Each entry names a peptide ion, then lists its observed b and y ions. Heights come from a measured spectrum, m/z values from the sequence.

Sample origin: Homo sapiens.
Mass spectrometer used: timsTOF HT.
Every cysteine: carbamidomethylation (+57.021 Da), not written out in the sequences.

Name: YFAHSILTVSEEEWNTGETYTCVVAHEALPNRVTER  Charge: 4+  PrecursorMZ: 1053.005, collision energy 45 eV
311.139/14 <b2>;
436.241/30 <y7(2+)>;
504.278/12 <y4>;
516.779/26 <b9(2+)>;
519.235/29 <b4>;
528.301/32 <y9(2+)>;
560.295/31 <b10(2+)>;
592.823/33 <y10(2+)>;
606.267/24 <b5>;
624.817/35 <b11(2+)>;
661.352/27 <y11(2+)>;
689.338/24 <b12(2+)>;
696.871/28 <y12(2+)>;
719.351/14 <b6>;
746.405/16 <y13(2+)>;
753.859/27 <b13(2+)>;
774.422/14 <y6>;
795.939/24 <y14(2+)>;
832.435/34 <b7>;
846.899/21 <b14(2+)>;
875.954/41 <y15(2+)>;
903.920/26 <b15(2+)>;
926.478/62 <y16(2+)>;
933.483/19 <b8>;
954.444/20 <b16(2+)>;
982.955/20 <b17(2+)>;
984.559/19 <y8>;
1008.010/29 <y17(2+)>;
1032.551/17 <b9>;
1047.476/26 <b18(2+)>;
1055.596/14 <y9>;
1058.534/44 <y18(2+)>;
1098.000/27 <b19(2+)>;
1119.583/16 <b10>;
1123.055/62 <y19(2+)>;
1151.566/100 <y20(2+)>;
1184.638/21 <y10>;
1202.090/41 <y21(2+)>;
1230.056/11 <b21(2+)>;
1248.626/19 <b11>;
1259.111/80 <y22(2+)>;
1352.151/11 <y23(2+)>;
1377.668/9 <b12>;
1409.139/17 <b24(2+)>;
1416.672/16 <y24(2+)>;
1444.658/13 <b25(2+)>;
1481.193/20 <y25(2+)>;
1506.711/21 <b13>;
1589.231/10 <y27(2+)>;
1692.790/10 <b14>

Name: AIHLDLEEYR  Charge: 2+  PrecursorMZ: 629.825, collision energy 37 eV
322.187/100 <b3>;
338.182/59 <y2>;
435.271/33 <b4>;
467.225/34 <y3>;
550.298/23 <b5>;
596.267/61 <y4>;
663.382/23 <b6>;
709.352/86 <y5>;
792.425/15 <b7>;
824.378/100 <y6>;
921.468/12 <b8>;
937.463/52 <y7>;
1074.521/26 <y8>;
1187.605/13 <y9>

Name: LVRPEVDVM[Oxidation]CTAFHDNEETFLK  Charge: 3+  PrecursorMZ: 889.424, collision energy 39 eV
213.160/27 <b2>;
260.197/78 <y2>;
298.182/20 <b5(2+)>;
369.261/64 <b3>;
405.229/19 <b7(2+)>;
407.265/65 <y3>;
454.764/26 <b8(2+)>;
508.313/100 <y4>;
528.281/55 <b9(2+)>;
566.767/94 <y9(2+)>;
595.356/14 <b5>;
608.297/20 <b10(2+)>;
637.356/24 <y5>;
640.301/46 <y10(2+)>;
658.820/20 <b11(2+)>;
675.820/21 <y11(2+)>;
694.339/26 <b12(2+)>;
694.425/39 <b6>;
726.344/50 <y12(2+)>;
766.398/13 <y6>;
767.873/11 <b13(2+)>;
806.359/32 <y13(2+)>;
809.452/44 <b7>;
836.403/53 <b14(2+)>;
879.877/21 <y14(2+)>;
880.441/28 <y7>;
893.916/27 <b15(2+)>;
908.520/46 <b8>;
929.411/30 <y15(2+)>;
950.938/20 <b16(2+)>;
986.924/12 <y16(2+)>;
995.468/49 <y8>;
1015.459/31 <b17(2+)>;
1036.459/29 <y17(2+)>;
1055.555/12 <b9>;
1079.980/67 <b18(2+)>;
1130.504/46 <b19(2+)>;
1132.527/54 <y9>;
1149.506/26 <y19(2+)>;
1204.038/44 <b20(2+)>;
1215.586/10 <b10>;
1227.557/12 <y20(2+)>;
1260.580/45 <b21(2+)>;
1279.595/40 <y10>;
1316.634/13 <b11>;
1350.632/15 <y11>;
1387.671/29 <b12>;
1451.680/41 <y12>;
1534.739/19 <b13>;
1611.711/18 <y13>

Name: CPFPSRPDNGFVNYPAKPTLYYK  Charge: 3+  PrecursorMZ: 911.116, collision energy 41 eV
258.091/38 <b2>;
310.176/51 <y2>;
405.159/25 <b3>;
473.239/60 <y3>;
502.212/17 <b4>;
540.808/24 <y9(2+)>;
564.748/38 <b10(2+)>;
586.324/28 <y4>;
589.244/15 <b5>;
622.340/50 <y10(2+)>;
638.282/49 <b11(2+)>;
679.361/33 <y11(2+)>;
687.817/39 <b12(2+)>;
744.838/37 <b13(2+)>;
745.345/88 <b6>;
784.424/100 <y6>;
826.370/76 <b14(2+)>;
874.896/48 <b15(2+)>;
887.962/41 <y15(2+)>;
910.415/20 <b16(2+)>;
912.519/13 <y7>;
957.425/31 <b8>;
974.462/44 <b17(2+)>;
983.556/31 <y8>;
994.002/48 <y17(2+)>;
1071.468/20 <b9>;
1080.609/80 <y9>;
1128.489/15 <b10>;
1130.054/54 <b20(2+)>;
1164.095/37 <y20(2+)>;
1211.586/23 <b21(2+)>;
1237.629/38 <y21(2+)>;
1243.672/23 <y10>;
1275.557/40 <b11>;
1286.155/22 <y22(2+)>;
1293.118/24 <b22(2+)>;
1357.715/47 <y11>;
1374.626/19 <b12>;
1488.669/31 <b13>;
1651.732/19 <b14>

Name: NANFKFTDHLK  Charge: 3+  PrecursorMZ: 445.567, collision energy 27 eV
260.197/45 <y2>;
397.256/95 <y3>;
447.199/55 <b4>;
518.285/84 <y8(2+)>;
613.330/100 <y5>;
760.399/90 <y6>;
888.494/66 <y7>

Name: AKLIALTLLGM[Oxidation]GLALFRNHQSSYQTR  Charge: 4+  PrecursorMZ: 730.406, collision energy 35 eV
313.223/32 <b3>;
426.307/28 <b4>;
469.326/28 <b9(2+)>;
497.345/15 <b5>;
497.837/33 <b10(2+)>;
610.429/24 <b6>;
654.321/27 <y5>;
691.926/25 <b14(2+)>;
711.476/35 <b7>;
741.353/26 <y6>;
768.887/36 <y12(2+)>;
804.406/100 <y13(2+)>;
824.560/53 <b8>;
860.948/17 <y14(2+)>;
869.411/24 <y7>;
889.458/39 <y15(2+)>;
937.644/37 <b9>;
962.976/58 <y16(2+)>;
991.487/53 <y17(2+)>;
994.666/28 <b10>;
1006.470/33 <y8>;
1025.603/39 <b19(2+)>;
1048.029/53 <y18(2+)>;
1104.571/28 <y19(2+)>;
1155.095/53 <y20(2+)>;
1247.155/14 <y22(2+)>

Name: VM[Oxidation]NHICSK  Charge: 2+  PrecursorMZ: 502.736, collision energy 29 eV
234.145/68 <y2>;
247.111/20 <b2>;
361.154/39 <b3>;
394.175/28 <y3>;
498.213/100 <b4>;
507.260/68 <y4>;
611.297/26 <b5>;
644.318/23 <y5>;
758.361/86 <y6>;
771.328/22 <b6>;
858.360/35 <b7>;
905.397/35 <y7>

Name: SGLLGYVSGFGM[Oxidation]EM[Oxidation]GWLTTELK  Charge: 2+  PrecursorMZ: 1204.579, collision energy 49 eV
371.229/57 <b4>;
389.239/42 <y3>;
428.250/85 <b5>;
490.287/100 <y4>;
591.314/43 <b6>;
591.335/60 <y5>;
690.382/38 <b7>;
704.419/39 <y6>;
777.414/36 <b8>;
947.520/38 <y8>;
981.504/93 <b10>;
1223.598/25 <y10>;
1574.723/42 <y13>

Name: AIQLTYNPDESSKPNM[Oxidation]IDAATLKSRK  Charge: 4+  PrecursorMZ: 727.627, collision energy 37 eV
303.214/62 <y2>;
426.271/84 <b4>;
518.341/40 <y4>;
527.319/62 <b5>;
631.425/60 <y5>;
682.372/44 <y12(2+)>;
730.898/96 <y13(2+)>;
803.510/76 <y7>;
874.547/33 <y8>;
881.978/49 <y16(2+)>;
946.499/61 <y17(2+)>;
989.574/50 <y9>;
1004.012/100 <y18(2+)>;
1017.478/36 <b18(2+)>;
1052.539/35 <y19(2+)>;
1109.560/55 <y20(2+)>;
1241.616/74 <y22(2+)>

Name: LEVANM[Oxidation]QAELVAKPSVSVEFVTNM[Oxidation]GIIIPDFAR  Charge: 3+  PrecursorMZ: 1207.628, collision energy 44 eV
393.224/27 <y3>;
413.239/27 <b4>;
605.304/100 <y5>;
682.356/20 <y12(2+)>;
718.388/20 <y6>;
805.424/29 <y14(2+)>;
831.472/17 <y7>;
873.413/12 <b8>;
942.001/17 <b18(2+)>;
1001.578/22 <y9>;
1002.456/9 <b9>;
1012.530/21 <y18(2+)>;
1080.056/16 <b20(2+)>;
1104.572/27 <y20(2+)>;
1148.613/16 <y10>;
1204.138/30 <y22(2+)>;
1214.609/18 <b11>;
1262.656/25 <y11>;
1395.706/36 <b26(2+)>;
1508.790/26 <b28(2+)>;
1510.793/16 <b14>;
1689.875/11 <y31(2+)>

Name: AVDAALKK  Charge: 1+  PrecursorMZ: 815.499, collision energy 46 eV
275.208/77 <y2>;
357.177/100 <b4>;
388.292/74 <y3>;
428.214/85 <b5>;
459.329/85 <y4>;
530.366/92 <y5>;
541.298/97 <b6>;
645.393/49 <y6>

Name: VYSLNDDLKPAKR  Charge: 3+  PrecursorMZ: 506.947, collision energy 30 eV
374.251/51 <y3>;
414.259/32 <y7(2+)>;
471.304/85 <y4>;
528.793/45 <y9(2+)>;
585.336/58 <y10(2+)>;
599.399/81 <y5>;
628.852/100 <y11(2+)>;
710.383/21 <y12(2+)>;
712.483/30 <y6>;
807.352/21 <b7>;
827.510/36 <y7>;
942.537/62 <y8>;
1056.580/32 <y9>;
1256.696/19 <y11>

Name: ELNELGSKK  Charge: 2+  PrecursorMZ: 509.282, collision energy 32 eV
275.208/45 <y2>;
357.177/60 <b3>;
419.261/53 <y4>;
532.345/58 <y5>;
661.388/48 <y6>;
775.431/100 <y7>;
871.452/49 <b8>

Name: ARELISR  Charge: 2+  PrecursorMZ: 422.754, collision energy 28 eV
357.188/17 <b3>;
375.235/21 <y3>;
470.272/31 <b4>;
488.319/20 <y4>;
583.356/49 <b5>;
617.362/100 <y5>;
670.388/9 <b6>;
773.463/11 <y6>